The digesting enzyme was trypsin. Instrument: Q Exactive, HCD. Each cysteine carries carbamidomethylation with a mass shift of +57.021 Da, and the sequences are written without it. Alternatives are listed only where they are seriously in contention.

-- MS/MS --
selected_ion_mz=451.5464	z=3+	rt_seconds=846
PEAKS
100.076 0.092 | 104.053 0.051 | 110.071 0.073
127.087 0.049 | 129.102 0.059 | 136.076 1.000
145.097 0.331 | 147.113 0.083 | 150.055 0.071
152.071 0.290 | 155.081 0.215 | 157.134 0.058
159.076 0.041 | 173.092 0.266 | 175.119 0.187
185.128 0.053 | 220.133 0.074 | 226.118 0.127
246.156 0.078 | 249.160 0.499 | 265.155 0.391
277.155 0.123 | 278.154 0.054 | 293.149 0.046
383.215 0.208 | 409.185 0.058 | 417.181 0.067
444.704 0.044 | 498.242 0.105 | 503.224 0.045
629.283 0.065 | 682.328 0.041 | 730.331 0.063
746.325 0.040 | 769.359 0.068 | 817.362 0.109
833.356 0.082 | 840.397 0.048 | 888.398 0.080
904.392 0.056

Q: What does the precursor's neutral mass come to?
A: From (m/z − 1.00728) × 3 we get 1351.617 Da.

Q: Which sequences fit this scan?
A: YLATASTM[Oxidation]DHAR
Estimated probability: 0.99

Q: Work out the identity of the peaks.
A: 175.119 is y1 +R; 246.156 is y2 +A; 383.215 is y3 +H; 498.242 is y4 +D; 746.325 is y6 +TM[Oxidation]; 833.356 is y7 +S; 417.181 is y7^2; 904.392 is y8 +A; 503.224 is y9^2 +T; 277.155 is b2 +YL; 682.328 is y6-CH4SO; 769.359 is y7-CH4SO; 840.397 is y8-CH4SO; 249.160 is a2; 145.097 is internal AT-CO; 155.081 is internal AT-H2O; 157.134 is internal LA-CO; 159.076 is internal AS; 173.092 is internal AT; 185.128 is internal LA; 104.053 is immonium M; 110.071 is immonium H; 136.076 is immonium Y

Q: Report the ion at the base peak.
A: The signal at m/z 136.076 corresponds to immonium Y, namely the immonium ion of tyrosine.

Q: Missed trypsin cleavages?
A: Missed sites: 0.

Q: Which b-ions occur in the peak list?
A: b2.